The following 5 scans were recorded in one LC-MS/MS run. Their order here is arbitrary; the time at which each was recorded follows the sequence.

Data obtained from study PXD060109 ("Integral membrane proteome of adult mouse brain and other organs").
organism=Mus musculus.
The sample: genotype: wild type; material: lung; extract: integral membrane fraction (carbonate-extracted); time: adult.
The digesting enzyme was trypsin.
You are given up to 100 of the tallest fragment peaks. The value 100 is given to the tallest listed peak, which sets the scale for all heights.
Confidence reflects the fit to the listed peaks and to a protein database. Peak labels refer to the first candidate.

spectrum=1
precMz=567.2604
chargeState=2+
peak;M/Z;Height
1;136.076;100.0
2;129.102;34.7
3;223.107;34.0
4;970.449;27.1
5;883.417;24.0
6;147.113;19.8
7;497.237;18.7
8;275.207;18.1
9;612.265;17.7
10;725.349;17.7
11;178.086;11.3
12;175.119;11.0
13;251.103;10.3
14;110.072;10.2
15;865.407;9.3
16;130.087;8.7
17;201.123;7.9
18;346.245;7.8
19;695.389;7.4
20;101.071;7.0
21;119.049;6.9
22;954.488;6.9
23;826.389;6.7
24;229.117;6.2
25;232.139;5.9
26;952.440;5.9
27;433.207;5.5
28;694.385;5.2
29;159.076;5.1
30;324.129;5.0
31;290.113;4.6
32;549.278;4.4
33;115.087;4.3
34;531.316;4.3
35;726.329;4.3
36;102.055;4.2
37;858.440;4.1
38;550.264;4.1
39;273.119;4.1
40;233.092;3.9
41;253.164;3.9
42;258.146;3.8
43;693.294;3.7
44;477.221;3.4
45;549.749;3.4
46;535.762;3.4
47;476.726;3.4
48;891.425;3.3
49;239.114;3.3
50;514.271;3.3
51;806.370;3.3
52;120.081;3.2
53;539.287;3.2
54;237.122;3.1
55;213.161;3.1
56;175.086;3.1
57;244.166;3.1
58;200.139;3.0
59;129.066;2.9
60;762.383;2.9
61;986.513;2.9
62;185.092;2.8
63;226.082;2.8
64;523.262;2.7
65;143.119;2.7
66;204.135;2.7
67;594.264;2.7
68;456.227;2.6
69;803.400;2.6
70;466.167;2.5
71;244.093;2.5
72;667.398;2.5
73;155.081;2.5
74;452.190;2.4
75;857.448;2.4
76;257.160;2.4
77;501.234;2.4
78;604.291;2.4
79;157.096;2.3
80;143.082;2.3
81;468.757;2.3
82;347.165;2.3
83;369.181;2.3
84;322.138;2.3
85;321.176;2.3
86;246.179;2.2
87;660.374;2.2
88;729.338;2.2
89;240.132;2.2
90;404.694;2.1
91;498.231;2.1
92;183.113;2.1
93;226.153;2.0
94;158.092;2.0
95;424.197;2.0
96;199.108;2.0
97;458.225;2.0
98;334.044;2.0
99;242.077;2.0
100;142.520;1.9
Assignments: y1 = 147.113, y2 = 275.207, y3 = 346.245, y4 = 497.237, y5 = 612.265, y6 = 725.349, y7 = 826.389, y8 = 883.417, y9 = 970.449, b2 = 251.103, y1-18 = 129.102, y1-17 = 130.087, y7-18^2+ = 404.694, y8-18 = 865.407, y8-18^2+ = 433.207, y9-18 = 952.440, y9-18^2+ = 476.726, b2-18 = 233.092, b3-18 = 290.113, a2 = 223.107, internal GT = 159.076, internal AK = 200.139, internal LD-28 = 201.123, internal LD = 229.117, imm(Y) = 136.076
ID: YSGTLDC[Trioxidation]AKK
Conf.: probable, 90%
Elution time: 31.6 minutes

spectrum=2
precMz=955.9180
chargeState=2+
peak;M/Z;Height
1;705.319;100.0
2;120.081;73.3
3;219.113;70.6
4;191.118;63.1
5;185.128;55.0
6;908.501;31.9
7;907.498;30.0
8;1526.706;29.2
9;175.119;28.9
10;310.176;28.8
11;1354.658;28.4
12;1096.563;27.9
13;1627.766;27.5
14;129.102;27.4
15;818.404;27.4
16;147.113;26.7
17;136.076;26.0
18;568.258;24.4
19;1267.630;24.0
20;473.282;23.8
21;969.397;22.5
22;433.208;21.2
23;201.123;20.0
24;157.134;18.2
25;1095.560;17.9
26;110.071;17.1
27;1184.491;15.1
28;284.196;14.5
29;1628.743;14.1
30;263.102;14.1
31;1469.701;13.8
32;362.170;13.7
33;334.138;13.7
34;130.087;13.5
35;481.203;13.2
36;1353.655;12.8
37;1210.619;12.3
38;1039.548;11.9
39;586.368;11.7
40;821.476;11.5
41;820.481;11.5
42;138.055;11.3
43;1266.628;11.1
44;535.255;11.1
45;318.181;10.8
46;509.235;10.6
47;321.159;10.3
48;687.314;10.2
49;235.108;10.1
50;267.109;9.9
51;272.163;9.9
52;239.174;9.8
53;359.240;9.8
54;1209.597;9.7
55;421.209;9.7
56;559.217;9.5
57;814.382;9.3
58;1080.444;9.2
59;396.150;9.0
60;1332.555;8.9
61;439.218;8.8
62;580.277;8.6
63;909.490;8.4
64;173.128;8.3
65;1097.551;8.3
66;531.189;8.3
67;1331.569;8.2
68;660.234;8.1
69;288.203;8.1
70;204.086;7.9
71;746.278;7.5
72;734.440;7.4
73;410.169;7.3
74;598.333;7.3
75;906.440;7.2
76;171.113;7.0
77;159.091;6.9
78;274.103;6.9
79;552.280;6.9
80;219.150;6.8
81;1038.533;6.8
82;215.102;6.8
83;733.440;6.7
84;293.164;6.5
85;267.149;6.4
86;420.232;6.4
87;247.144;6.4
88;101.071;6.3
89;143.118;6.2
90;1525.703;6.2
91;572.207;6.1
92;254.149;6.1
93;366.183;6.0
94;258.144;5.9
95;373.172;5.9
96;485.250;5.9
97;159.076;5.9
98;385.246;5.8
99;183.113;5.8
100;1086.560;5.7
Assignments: y1 = 147.113, y2 = 310.176, y3 = 439.218, y4 = 568.258, y5 = 705.319, y6 = 818.404, y7 = 969.397, y9 = 1184.491, b2 = 219.113, b3 = 318.181, b4 = 433.208, b5 = 580.277, b7 = 814.382, y1-18 = 129.102, y1-17 = 130.087, y3-18 = 421.209, y5-18 = 687.314, a2 = 191.118, a5 = 552.280, internal FVD = 362.170, internal HEE = 396.150, internal DFF = 410.169, internal LHEE = 509.235, internal C[Trioxidation]LHE = 531.189, internal HEEY = 559.217, imm(Q) = 101.071, imm(H) = 110.071, imm(F) = 120.081, imm(Y) = 136.076
ID: AFVDFFSQC[Trioxidation]LHEEYK
Conf.: probable, 90%
Elution time: 124.5 minutes

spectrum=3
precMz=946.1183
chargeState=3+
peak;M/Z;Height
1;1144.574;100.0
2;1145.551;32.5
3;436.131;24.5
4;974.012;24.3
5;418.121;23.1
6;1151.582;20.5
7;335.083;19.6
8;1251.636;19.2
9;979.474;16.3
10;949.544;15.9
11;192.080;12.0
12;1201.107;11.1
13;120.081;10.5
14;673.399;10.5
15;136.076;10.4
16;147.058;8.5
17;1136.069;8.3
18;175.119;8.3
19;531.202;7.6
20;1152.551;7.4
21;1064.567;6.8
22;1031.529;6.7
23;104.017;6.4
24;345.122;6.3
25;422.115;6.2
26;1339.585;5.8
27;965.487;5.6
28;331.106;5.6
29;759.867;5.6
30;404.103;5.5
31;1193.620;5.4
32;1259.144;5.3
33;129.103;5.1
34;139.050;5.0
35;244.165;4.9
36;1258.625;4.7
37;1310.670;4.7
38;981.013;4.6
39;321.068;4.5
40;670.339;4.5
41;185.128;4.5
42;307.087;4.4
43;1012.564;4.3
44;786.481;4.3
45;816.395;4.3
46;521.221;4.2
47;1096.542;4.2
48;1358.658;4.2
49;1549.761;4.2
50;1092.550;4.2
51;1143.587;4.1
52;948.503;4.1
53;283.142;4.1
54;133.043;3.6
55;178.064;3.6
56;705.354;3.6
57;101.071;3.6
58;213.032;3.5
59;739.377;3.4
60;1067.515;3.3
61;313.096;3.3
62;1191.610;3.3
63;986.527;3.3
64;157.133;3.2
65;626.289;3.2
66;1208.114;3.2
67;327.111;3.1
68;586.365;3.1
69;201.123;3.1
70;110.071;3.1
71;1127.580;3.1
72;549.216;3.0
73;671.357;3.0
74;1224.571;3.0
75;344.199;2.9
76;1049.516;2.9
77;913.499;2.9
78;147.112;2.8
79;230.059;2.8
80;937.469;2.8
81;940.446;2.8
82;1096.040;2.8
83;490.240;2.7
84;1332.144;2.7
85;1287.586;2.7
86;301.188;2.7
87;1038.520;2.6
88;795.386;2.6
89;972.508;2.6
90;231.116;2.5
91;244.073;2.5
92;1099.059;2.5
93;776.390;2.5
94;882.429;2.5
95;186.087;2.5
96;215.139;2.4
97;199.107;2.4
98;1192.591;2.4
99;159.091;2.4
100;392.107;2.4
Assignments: y1 = 175.119, y5 = 586.365, y6 = 673.399, y7 = 786.481, y8 = 949.544, y9 = 1064.567, y10 = 1193.620, y13 = 1549.761, y16^2+ = 974.012, y17^2+ = 1031.529, y18^2+ = 1096.040, y19^2+ = 1144.574, y20^2+ = 1201.107, y21^2+ = 1251.636, b2 = 335.083, b3 = 436.131, b4 = 549.216, b10 = 1287.586, y16-17^2+ = 965.487, y19-17^2+ = 1136.069, y20-17^2+ = 1192.591, b3-18 = 418.121, b4-18 = 531.202, a1 = 147.058, a2 = 307.087, a4 = 521.221, precursor-17^3+ = 940.446, internal AI-28 = 157.133, internal AI = 185.128, internal LS = 201.123, internal TL = 215.139, internal PEDQR = 626.289, internal PEDQRL = 739.377, imm(Q) = 101.071, imm(C(cam)) = 133.043, imm(Y) = 136.076, y18^2+ isotope = 1096.542
ID: C[Propionamide]C[Carbamidomethyl]TLPEDQRLPC[Carbamidomethyl]VEDYLSAILNR
Conf.: probable, 90%
Elution time: 136.8 minutes

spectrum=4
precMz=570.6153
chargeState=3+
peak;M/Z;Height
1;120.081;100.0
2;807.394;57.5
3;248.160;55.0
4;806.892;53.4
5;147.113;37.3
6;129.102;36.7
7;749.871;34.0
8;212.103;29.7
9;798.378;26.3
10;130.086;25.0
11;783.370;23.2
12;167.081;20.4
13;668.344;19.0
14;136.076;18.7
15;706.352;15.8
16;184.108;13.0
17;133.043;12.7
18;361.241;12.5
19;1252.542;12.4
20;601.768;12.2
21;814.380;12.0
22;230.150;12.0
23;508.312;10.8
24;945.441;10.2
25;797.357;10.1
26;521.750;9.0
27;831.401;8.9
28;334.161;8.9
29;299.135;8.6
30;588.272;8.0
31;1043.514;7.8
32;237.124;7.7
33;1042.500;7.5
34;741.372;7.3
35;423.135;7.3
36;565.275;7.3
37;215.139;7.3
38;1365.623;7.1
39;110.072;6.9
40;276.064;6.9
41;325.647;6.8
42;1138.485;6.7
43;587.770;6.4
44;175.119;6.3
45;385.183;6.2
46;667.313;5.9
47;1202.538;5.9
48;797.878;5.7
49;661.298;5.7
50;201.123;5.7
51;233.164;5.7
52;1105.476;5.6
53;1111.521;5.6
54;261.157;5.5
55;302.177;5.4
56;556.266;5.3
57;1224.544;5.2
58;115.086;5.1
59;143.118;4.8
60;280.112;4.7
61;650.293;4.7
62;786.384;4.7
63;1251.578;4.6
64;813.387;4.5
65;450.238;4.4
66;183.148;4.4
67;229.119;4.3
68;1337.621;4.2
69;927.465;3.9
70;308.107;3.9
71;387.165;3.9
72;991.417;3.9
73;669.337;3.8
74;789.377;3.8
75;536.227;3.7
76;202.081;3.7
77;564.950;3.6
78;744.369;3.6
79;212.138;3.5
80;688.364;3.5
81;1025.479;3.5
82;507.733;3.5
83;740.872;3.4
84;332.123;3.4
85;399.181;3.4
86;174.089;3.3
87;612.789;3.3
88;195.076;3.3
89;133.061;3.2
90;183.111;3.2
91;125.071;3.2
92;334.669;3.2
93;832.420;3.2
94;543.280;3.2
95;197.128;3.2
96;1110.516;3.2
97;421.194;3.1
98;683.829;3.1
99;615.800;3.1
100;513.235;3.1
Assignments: y1 = 147.113, y2 = 248.160, y3 = 361.241, y4 = 508.312, y5 = 668.344, y6 = 783.370, y8 = 1043.514, y11^2+ = 706.352, y12^2+ = 749.871, y13^2+ = 806.892, b2 = 212.103, b3 = 299.135, b6 = 667.313, b6^2+ = 334.161, b7 = 814.380, b8 = 927.465, b9 = 1042.500, b9^2+ = 521.750, b10 = 1202.538, b10^2+ = 601.768, y1-18 = 129.102, y1-17 = 130.086, y2-18 = 230.150, y12-18^2+ = 740.872, y13-18^2+ = 797.878, y13-17^2+ = 798.378, b2-17 = 195.076, b6-17 = 650.293, b6-17^2+ = 325.647, b7-17 = 797.357, b7-17^2+ = 399.181, b9-17 = 1025.479, b9-17^2+ = 513.235, a2 = 184.108, a7 = 786.384, internal NS-28 = 174.089, internal LT-18 = 197.128, internal ID-28 = 201.123, internal NS = 202.081, internal LT = 215.139, internal ID = 229.119, internal DC[Carbamidomethyl] = 276.064, internal C[Carbamidomethyl]F-28 = 280.112, internal C[Carbamidomethyl]F = 308.107, internal DC[Carbamidomethyl]F = 423.135, internal PRDFID = 744.369, imm(F) = 120.081, imm(C(cam)) = 133.043, y13^2+ isotope = 807.394
ID: PNSPRDFIDC[Carbamidomethyl]FLTK
Conf.: confident, 99%
Elution time: 125.6 minutes

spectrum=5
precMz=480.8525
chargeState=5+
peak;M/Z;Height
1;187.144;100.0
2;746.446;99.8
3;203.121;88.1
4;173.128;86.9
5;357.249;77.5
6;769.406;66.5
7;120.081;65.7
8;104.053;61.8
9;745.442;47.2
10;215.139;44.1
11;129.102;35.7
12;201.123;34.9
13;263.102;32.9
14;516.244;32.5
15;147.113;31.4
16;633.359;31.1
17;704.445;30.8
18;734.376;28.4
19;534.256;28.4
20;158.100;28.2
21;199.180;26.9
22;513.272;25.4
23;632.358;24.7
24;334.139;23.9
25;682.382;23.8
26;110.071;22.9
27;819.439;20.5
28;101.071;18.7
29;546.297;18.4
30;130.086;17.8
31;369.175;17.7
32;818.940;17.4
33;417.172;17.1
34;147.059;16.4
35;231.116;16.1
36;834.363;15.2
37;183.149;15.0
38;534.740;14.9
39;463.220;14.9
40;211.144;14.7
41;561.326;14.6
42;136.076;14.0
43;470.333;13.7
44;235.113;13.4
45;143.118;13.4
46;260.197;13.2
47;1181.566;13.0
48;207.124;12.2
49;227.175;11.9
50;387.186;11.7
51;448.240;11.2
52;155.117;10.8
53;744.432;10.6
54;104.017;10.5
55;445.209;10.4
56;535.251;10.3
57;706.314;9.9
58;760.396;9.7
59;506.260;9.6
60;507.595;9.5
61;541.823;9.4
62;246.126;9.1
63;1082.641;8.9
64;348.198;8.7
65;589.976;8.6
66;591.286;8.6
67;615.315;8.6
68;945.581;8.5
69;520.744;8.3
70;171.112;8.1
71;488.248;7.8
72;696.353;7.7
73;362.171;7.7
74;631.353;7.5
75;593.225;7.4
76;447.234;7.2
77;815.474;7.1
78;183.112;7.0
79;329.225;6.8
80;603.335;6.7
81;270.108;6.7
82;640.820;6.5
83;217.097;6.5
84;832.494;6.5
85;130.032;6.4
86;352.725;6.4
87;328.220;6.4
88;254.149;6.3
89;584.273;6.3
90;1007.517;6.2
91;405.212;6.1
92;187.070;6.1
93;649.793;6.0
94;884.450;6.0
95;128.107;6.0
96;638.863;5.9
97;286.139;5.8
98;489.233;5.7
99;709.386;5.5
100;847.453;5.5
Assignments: y1 = 147.113, y2 = 260.197, y3 = 357.249, y4 = 470.333, y6 = 704.445, y6^2+ = 352.725, y7 = 832.494, y8 = 945.581, y9 = 1082.641, y9^2+ = 541.823, y11^2+ = 638.863, y12^2+ = 682.382, y13^2+ = 769.406, y13^3+ = 513.272, y14^2+ = 818.940, y14^3+ = 546.297, y15^2+ = 884.450, y15^3+ = 589.976, b2 = 201.123, b4 = 463.220, b5 = 534.256, y1-18 = 129.102, y1-17 = 130.086, y7-17 = 815.474, y13-18^2+ = 760.396, b2-18 = 183.112, b4-18 = 445.209, b5-18 = 516.244, b6-18 = 615.315, a2 = 173.128, a5 = 506.260, internal AV-28 = 143.118, internal AV = 171.112, internal LP-28 = 183.149, internal DA = 187.070, internal VM-28 = 203.121, internal LP = 211.144, internal VM = 231.116, internal FD = 263.102, internal DAV = 286.139, internal FDA = 334.139, internal VFD = 362.171, imm(Q) = 101.071, imm(M) = 104.053, imm(H) = 110.071, imm(F) = 120.081, y14^2+ isotope = 819.439
ID: TVFDAVMVC[Propionamide]SGHHIQPHLPLK
Conf.: probable, 90%
Elution time: 104.3 minutes